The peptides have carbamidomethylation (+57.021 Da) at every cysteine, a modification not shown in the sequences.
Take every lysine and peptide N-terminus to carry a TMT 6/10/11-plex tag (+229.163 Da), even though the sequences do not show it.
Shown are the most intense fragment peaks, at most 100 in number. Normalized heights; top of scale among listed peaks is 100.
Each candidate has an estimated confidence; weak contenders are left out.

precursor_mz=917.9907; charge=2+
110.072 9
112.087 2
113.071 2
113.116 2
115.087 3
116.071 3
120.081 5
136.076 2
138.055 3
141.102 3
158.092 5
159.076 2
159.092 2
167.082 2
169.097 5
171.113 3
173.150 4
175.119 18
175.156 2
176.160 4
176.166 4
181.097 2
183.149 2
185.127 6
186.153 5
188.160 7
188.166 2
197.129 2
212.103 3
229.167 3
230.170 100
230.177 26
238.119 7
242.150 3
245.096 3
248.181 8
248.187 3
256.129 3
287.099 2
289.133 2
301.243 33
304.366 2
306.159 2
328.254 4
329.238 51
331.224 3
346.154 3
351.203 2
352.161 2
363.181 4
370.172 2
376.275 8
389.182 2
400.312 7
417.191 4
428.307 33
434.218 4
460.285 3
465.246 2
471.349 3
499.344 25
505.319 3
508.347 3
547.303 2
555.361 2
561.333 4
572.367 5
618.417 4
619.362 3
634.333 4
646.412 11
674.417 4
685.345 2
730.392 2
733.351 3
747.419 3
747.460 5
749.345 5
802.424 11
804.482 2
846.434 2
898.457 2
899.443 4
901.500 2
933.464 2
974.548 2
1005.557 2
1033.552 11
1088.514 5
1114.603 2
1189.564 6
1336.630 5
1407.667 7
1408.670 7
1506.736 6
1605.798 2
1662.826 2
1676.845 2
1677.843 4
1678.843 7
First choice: VVAFTGDNPASLAGMR
Conf.: very strong
PTMs: only the fixed ones
Elemental formula: C77[13C]4H132N21[15N]O24S
Monoisotopic mass: 1833.9610 Da
Error: +3.2 ppm
Backbone bonds with an ion: 13 of 15
From protein: Xylulose kinase (XYLB, O75191)
Protein's organism: Homo sapiens
Order not shown by the fragments: D7-N8, P9-A10
Peak annotations: 175.119 -> y1, 306.159 -> y2, 363.181 -> y3, 434.218 -> y4, 547.303 -> y5, 634.333 -> y6, 802.424 -> y8, 1088.514 -> y11, 1189.564 -> y12, 1336.630 -> y13, 1407.667 -> y14, 1506.736 -> y15, 329.238 -> b1, 428.307 -> b2, 499.344 -> b3, 646.412 -> b4, 747.460 -> b5, 804.482 -> b6, 1033.552 -> b8, 158.092 -> y1-NH3, 289.133 -> y2-NH3, 346.154 -> y3-NH3, 417.191 -> y4-NH3, 898.457 -> y9-H2O, 899.443 -> y9-NH3, 901.500 -> b7-H2O, 301.243 -> a1, 400.312 -> a2, 471.349 -> a3, 618.417 -> a4, 1005.557 -> a8, 141.102 -> internal PA-CO, 159.076 -> internal TG, 169.097 -> internal PA, 171.113 -> internal VA, 185.127 -> internal LA, 212.103 -> internal NP, 238.119 -> internal PAS-H2O, 242.150 -> internal LAG, 256.129 -> internal PAS, 287.099 -> internal GDN, 370.172 -> internal NPAS, 112.087 -> imm. R-NH3, 120.081 -> imm. F, 230.170 -> intact tag, 1408.670 -> y14 isotope

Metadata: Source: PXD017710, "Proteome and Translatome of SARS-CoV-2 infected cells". The sample was taken from Homo sapiens. Sample conditions: run type: fraction series; material: cells; fraction: 6. Proteins were cut into peptides with trypsin. Instrument: Q Exactive HF (fragmentation by HCD).